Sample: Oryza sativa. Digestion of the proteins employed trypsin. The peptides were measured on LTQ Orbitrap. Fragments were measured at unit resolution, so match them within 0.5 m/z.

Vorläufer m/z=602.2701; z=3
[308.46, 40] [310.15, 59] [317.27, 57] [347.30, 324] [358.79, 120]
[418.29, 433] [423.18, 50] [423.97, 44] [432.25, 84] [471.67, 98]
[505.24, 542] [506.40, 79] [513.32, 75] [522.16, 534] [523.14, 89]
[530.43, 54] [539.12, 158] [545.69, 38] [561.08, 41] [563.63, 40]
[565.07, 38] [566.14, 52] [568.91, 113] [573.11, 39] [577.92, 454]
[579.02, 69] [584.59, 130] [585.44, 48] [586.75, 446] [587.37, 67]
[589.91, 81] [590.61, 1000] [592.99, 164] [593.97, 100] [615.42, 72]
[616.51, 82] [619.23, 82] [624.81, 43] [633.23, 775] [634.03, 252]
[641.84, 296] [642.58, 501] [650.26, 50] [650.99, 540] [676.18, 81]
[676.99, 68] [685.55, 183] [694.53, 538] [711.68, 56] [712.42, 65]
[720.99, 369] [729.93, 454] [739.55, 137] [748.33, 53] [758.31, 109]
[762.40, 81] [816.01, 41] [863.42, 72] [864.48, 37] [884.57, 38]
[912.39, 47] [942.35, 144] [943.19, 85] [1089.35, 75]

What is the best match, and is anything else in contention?
TAHPDPPPETEQSAGDR
Conf.: 99%

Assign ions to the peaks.
310.15 [b_3]; 317.27 [y_6++]; 347.30 [y_3]; 358.79 [b_7++]; 418.29 [y_4]; 432.25 [y_8++]; 471.67 [b_9++]; 505.24 [y_5]; 506.40 [y_5 M+1]; 522.16 [b_5 or b_10++]; 568.91 [y_16+++]; 577.92 [b_11-H2O++]; 586.75 [b_11++]; 619.23 [b_6]; 633.23 [y_6]; 641.84 [b_12-H2O++]; 642.58 [y_12++]; 650.99 [b_12++]; 685.55 [b_13-H2O++]; 694.53 [b_13++]; 720.99 [b_14-H2O++]; 729.93 [b_14++]; 739.55 [y_14-H2O++]; 748.33 [y_14++]; 758.31 [b_15++]; 762.40 [y_7]; 816.01 [b_16++]; 863.42 [y_8]; 864.48 [y_8 M+1]; 942.35 [b_9]; 943.19 [b_9 M+1]; 1089.35 [y_10]

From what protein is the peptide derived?
Os08g0440100 protein (Os08g0440100, Q0J5F0), residues 152 to 168.

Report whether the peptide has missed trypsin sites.
Missed cleavages: none.

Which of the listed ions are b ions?
b3, b6, b7, b9, b11, b12, b13, b14, b15 and b16.